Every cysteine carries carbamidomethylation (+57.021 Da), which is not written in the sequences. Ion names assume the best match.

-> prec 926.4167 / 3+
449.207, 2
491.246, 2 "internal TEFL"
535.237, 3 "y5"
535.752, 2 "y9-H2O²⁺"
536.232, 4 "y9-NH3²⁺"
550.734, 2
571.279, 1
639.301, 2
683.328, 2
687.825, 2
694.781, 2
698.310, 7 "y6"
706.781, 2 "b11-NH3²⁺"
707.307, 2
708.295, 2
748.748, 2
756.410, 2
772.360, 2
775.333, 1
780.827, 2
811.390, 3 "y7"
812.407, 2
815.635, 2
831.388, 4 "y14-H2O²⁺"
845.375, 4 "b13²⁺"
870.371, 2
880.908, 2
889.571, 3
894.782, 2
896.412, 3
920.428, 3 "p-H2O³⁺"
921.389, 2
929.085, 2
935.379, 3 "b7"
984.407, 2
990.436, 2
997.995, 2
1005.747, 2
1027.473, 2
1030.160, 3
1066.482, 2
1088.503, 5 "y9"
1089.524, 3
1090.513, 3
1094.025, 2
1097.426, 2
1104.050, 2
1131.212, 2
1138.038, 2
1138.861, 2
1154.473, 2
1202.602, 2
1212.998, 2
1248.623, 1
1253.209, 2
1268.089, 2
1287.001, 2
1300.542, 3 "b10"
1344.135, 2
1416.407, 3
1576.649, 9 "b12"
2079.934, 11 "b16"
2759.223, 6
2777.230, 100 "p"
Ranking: {"NEKCHEHYTTEFLYNLYSSEGR": "90%"}
Modified residues: only the fixed ones
Calculated mass: 2776.2187 Da
Precursor error: +3.4 ppm
Bond coverage: 7 of 21
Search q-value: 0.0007
Organism: Mus musculus
Measured neutral mass: 2776.228 Da
Order not shown by the fragments: N1-H7, Y8-T10, E11-F12, Y14-N15, S18-R22

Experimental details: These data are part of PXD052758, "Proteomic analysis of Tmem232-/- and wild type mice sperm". The material is from Mus musculus. Recorded for this sample: material: sperm from caudal epididymis; time: 8 weeks old; multiplexed genotypes: Tmem232 knockout and wild type. Protease for the digest: trypsin. The peptides were measured on timsTOF Pro. Fragment m/z values are singly charged equivalents where a charge could be assigned, and as recorded otherwise.